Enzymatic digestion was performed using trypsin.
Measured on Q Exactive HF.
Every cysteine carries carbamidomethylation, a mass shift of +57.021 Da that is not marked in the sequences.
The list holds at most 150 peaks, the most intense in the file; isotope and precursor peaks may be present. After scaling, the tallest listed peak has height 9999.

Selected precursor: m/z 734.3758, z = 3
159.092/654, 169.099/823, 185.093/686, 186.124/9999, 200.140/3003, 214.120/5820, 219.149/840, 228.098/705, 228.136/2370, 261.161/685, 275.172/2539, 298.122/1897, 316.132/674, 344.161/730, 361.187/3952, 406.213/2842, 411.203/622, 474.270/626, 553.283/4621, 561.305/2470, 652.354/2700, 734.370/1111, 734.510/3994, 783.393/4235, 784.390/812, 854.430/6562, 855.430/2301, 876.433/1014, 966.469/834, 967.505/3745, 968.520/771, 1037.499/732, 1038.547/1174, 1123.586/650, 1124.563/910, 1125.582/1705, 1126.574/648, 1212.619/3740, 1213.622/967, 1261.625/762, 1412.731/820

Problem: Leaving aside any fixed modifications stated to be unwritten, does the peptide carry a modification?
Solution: No, there is none to report.

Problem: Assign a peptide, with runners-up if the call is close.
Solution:
1. NVFLSPMSISSALAMVFMGAK, confident, 99%

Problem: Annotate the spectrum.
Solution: 185.093 = int. SP, 186.124 = a2, 200.140 = y2-H2O, 214.120 = b2, 261.161 = int. FL, 275.172 = y3, 298.122 = int. SPM-H2O, 316.132 = int. SPM, 344.161 = b3-NH3, 361.187 = b3, 406.213 = y4, 474.270 = b4, 553.283 = y5, 561.305 = b5, 652.354 = y6, 783.393 = y7, 784.390 = y7 13C, 854.430 = y8, 855.430 = y8 13C, 876.433 = b8, 967.505 = y9, 1038.547 = y10, 1125.582 = y11, 1212.619 = y12, 1213.622 = y12 13C, 1412.731 = y14

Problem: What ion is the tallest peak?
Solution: m/z 186.124 corresponds to a2, i.e. the first 2 residues (NV), charge 1+, minus CO.

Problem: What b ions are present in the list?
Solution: b2, b3, b4, b5 and b8.